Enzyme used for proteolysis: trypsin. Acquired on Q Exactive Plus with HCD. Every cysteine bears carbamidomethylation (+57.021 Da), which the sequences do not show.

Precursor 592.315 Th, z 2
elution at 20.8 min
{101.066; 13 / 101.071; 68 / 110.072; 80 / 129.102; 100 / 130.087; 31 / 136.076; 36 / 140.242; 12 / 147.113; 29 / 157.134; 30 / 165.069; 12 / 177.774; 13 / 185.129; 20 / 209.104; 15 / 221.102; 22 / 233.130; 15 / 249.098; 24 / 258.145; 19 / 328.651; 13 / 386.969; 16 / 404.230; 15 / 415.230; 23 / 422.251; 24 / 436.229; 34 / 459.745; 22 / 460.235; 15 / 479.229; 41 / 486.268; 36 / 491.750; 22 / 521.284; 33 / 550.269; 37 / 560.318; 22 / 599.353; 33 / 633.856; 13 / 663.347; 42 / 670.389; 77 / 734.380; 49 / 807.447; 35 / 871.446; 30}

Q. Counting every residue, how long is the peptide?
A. Peptide length = 11 residues.

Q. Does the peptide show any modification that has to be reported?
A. Yes. Modification entry: oxidation on M9.

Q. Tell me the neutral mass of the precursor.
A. 1182.615 Da. Working: subtract the proton mass 1.00728 from the m/z, then multiply by 2.

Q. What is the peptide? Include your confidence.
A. LAQHALAGM(ox)QK
Confidence in the match: 99%

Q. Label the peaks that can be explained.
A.
* 147.11 = y1
* 479.23 = y4
* 550.27 = y5
* 663.35 = y6
* 871.45 = y8
* 436.23 = y8^2+
* 185.13 = b2
* 521.28 = b5
* 129.10 = y1-18
* 130.09 = y1-17
* 258.15 = y2-17
* 415.23 = y4-64
* 486.27 = y5-64
* 599.35 = y6-64
* 670.39 = y7-64
* 807.45 = y8-64
* 404.23 = y8-64^2+
* 157.13 = a2
* 560.32 = p-64^2+
* 209.10 = internal HA
* 101.07 = immonium Q
* 110.07 = immonium H

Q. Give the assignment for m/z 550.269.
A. The signal at m/z 550.269 corresponds to y5, namely the last 5 residues (AGMQK), charge 1+.

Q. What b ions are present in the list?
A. b2 and b5.

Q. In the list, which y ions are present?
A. y1, y4, y5, y6 and y8.

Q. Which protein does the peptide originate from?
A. Brefeldin A-inhibited guanine nucleotide-exchange protein 3 (ARFGEF3, Q5TH69), residues 64 to 74.